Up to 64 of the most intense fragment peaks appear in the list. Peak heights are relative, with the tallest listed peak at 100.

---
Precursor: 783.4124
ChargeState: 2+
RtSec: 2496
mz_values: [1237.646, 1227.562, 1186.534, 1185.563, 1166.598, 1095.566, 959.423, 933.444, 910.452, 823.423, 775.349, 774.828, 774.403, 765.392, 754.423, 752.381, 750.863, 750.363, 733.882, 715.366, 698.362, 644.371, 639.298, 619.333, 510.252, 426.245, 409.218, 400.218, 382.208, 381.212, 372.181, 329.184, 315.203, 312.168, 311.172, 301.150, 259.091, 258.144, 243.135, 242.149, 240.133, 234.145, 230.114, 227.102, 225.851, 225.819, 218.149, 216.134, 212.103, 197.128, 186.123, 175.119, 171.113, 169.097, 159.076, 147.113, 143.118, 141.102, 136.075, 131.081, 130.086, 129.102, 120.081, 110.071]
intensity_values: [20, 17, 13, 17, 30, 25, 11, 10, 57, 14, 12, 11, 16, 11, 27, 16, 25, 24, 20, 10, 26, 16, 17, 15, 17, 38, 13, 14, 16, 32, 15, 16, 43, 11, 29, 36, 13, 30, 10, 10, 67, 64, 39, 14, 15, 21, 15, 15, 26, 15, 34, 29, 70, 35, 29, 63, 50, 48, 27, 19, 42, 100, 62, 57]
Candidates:
1. VASAAAK[Carbamidomethyl]SALEEFSK: 0.90
Mods: carbamidomethylation on K7; Elemental formula: C68H112N18O24; Precursor error: +0.4 ppm; Backbone bonds with an ion: 14 of 14; Protein match: SWI/SNF complex subunit SMARCC2 (SMARCC2, Q8TAQ2); Organism: Homo sapiens; Precursor neutral mass: 1564.810 Da
Explained peaks: 129.102 = y1-H2O, 171.113 = b2, 240.133 = b3-H2O, 234.145 = y2, 147.113 = y1, 120.081 = imm(F), 910.452 = y8, 143.118 = a2, 130.086 = y1-NH3, 230.114 = int(ASA), 301.150 = int(ASAA), 381.212 = y3, 1166.598 = y10, 258.144 = b3, 311.172 = b4-H2O, 159.076 = int(AS), 698.362 = y13++, 212.103 = int(ASA-H2O), 1095.566 = y9, 1237.646 = y11, 733.882 = y14++, 131.081 = int(AS-CO), 510.252 = y4, 639.298 = y5, 752.381 = y6, 329.184 = b4, 774.403 = precursor-H2O++, 382.208 = b5-H2O, 216.134 = y2-H2O, 619.333 = y11++, 400.218 = b5, 823.423 = y7, 259.091 = int(EE), 243.135 = int(LE)

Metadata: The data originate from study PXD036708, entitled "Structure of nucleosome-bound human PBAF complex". Organism of origin: Homo sapiens. Conditions of this sample: strain: Expi293F; material: purified recombinant PBAF complex bound to acetylated nucleosome; treatment: DSS cross-linking with ADP-BeF3. The proteins were cleaved with trypsin. Data were collected with HCD fragmentation on Q Exactive.